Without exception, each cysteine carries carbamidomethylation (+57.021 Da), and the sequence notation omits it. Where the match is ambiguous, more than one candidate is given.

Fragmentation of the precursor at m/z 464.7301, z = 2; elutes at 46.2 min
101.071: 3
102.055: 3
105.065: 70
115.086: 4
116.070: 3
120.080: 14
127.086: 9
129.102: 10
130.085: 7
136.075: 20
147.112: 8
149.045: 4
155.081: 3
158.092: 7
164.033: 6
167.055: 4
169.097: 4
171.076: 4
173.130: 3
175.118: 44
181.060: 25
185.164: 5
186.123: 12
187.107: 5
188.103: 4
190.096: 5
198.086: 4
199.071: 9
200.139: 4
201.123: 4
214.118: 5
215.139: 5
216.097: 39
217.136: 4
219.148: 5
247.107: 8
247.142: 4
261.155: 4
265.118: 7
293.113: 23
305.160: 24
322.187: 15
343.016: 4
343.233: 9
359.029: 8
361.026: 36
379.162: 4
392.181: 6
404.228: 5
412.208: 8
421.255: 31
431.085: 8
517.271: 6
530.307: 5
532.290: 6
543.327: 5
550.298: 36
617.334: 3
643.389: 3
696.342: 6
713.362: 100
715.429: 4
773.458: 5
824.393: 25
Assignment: SQYEVFR (prob. 99%)
Modified residues: none
Cleavages seen: 5 of 6
Organism: Homo sapiens
Precursor neutral mass: 927.446 Da
Annotation: 101.071 [Q immonium], 102.055 [E immonium], 120.080 [F immonium], 136.075 [Y immonium], 158.092 [y1-NH3], 175.118 [y1], 188.103 [a2], 198.086 [b2-H2O], 199.071 [b2-NH3], 216.097 [b2], 219.148 [int(VF-CO)], 247.142 [int(VF)], 265.118 [int(YE-CO)], 293.113 [int(YE)], 305.160 [y2-NH3], 322.187 [y2], 379.162 [b3], 392.181 [int(YEV)], 404.228 [y3-NH3], 412.208 [y6-H2O²⁺], 421.255 [y3], 532.290 [y4-H2O], 550.298 [y4], 713.362 [y5], 824.393 [y6-NH3]

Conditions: Species: Homo sapiens. Sample conditions: strain: OSU-CLL; material: cells; treatment: alkyne-tagged analog 19; time: 2 h; extract: click-chemistry biotin azide streptavidin pull-down, tryptic digest. Enzymatic digestion was performed using trypsin. Which instrument and fragmentation? Orbitrap Fusion Lumos and HCD.